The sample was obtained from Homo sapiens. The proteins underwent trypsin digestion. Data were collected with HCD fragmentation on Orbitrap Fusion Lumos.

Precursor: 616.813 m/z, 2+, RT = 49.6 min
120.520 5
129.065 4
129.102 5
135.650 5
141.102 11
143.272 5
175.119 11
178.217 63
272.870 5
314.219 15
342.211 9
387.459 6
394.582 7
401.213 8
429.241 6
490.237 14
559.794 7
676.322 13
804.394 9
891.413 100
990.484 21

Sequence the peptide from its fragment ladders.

For the precursor at m/z 616.813 in charge state 2+, the neutral mass is 1231.611 Da.

From a start of water plus a proton (19.018), the y ions read from the C-terminal end:
y1 175.119: +156.101 = R
y3 490.237: +315.118 = perhaps E + W (order unknown)
y4 676.322: +186.085 = W
y5 804.394: +128.072 = Q
y6 891.413: +87.019 = S
y7 990.484: +99.071 = V
From the final y ion to the full peptide (MH+): 242.13 = perhaps E + L/I, or K + N (order unknown)

Reading from the N-terminal end, the b series starts at a proton (1.007):
b? 342.211: +341.204 = a gap, not read here
b? 429.241: +87.030 = S

What the steps support is [gap 242.13]VSQW[gap 315.118]R; they leave the rest open.

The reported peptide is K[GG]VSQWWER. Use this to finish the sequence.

Gap 242.13 -> K[GG] (242.138)
Gap 315.118 -> WE (315.122)
Its calculated mass is 1231.610 Da, and the precursor gives 1231.611.

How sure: 99%
Annotation: y6 at 891.413, y7 at 990.484, a2 at 314.219, y3 at 490.237, y4 at 676.322, y1 at 175.119, y5 at 804.394, b2 at 342.211, b3 at 429.241